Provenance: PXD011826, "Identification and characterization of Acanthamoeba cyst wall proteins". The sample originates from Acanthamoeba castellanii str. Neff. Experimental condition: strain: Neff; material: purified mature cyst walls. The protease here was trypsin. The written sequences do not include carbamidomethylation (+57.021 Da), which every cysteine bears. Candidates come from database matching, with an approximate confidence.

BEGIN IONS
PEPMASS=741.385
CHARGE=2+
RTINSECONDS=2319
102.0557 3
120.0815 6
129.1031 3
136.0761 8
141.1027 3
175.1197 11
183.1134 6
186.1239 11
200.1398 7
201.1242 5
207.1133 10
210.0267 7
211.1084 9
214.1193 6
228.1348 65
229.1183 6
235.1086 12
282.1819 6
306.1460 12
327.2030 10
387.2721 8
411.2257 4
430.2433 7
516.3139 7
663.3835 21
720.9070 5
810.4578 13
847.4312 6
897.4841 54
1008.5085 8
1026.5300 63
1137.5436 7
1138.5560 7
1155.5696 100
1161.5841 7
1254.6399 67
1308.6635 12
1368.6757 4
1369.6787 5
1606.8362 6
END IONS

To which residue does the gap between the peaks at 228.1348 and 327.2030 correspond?
The observed gap, 99.0682, agrees with the residue mass of valine (V), 99.0684.

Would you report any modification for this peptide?
No.

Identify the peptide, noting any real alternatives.
INVEESFFELVR
ID confidence: 99%

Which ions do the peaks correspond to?
102.06 (immonium E), 120.08 (immonium F), 175.12 (y1), 186.12 (internal NV-CO), 200.14 (a2), 201.12 (internal VE-CO), 207.11 (internal SF-CO), 211.11 (b2-NH3), 214.12 (internal NV), 228.13 (b2), 229.12 (internal VE), 235.11 (internal SF), 327.20 (b3), 387.27 (y3), 516.31 (y4), 663.38 (y5), 810.46 (y6), 897.48 (y7), 1008.51 (y8-H2O), 1026.53 (y8), 1155.57 (y9), 1254.64 (y10), 1368.68 (y11), 1369.68 (y11 M+1)

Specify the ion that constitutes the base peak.
The peak at m/z 1155.5696 comes from y9, that is, the last 9 residues (EESFFELVR), charge 1+.

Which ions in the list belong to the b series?
b2 and b3.